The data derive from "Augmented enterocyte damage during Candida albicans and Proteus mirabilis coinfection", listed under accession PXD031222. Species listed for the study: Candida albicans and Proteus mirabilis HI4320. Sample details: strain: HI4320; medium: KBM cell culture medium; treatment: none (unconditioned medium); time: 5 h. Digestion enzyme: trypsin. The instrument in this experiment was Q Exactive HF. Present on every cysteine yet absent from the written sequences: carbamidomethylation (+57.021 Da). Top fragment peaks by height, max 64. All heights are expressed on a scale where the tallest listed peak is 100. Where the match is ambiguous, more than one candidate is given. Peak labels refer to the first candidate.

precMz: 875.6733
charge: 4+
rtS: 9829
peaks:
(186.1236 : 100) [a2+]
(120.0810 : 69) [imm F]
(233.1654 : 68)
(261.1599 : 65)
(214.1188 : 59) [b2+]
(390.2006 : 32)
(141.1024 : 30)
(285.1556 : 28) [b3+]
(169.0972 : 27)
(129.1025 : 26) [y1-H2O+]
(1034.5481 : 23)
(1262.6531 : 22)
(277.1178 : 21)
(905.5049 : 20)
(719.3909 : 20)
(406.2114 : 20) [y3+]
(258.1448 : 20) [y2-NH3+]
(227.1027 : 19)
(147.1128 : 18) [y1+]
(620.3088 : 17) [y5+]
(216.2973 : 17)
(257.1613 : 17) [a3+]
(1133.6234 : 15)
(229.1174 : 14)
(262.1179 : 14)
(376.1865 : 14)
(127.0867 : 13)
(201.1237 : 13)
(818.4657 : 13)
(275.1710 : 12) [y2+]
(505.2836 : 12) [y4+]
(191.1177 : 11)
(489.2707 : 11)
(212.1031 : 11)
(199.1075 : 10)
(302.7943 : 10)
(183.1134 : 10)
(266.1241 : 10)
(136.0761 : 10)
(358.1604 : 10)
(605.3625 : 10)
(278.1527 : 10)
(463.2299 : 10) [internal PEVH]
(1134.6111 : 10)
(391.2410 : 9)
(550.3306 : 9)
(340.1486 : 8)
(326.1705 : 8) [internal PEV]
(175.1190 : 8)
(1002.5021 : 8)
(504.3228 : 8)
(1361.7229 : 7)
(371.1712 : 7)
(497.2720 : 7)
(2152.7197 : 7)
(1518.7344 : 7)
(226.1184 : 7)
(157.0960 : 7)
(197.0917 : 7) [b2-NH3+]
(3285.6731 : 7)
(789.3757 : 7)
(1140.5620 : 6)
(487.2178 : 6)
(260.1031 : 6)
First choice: NVAFNPEVHQAMTLIDSPEHEANHVVDVMQK (90%)
Elemental formula: C151H235N43O49S2
Error: -0.6 ppm
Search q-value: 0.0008
Protein match: Protein GrpE (grpE, B4F059)
Protein positions: 155-185
Species: Proteus mirabilis
Probably mixed in: LFEVEVESVNTLLMK, 2+, precursor 875.97. Ions: b2+ 261.1599, y2+ 278.1527, b3+ 390.2006, b4+ 489.2707, y4+ 504.3228, y9+ 1034.5481, y10+ 1133.6234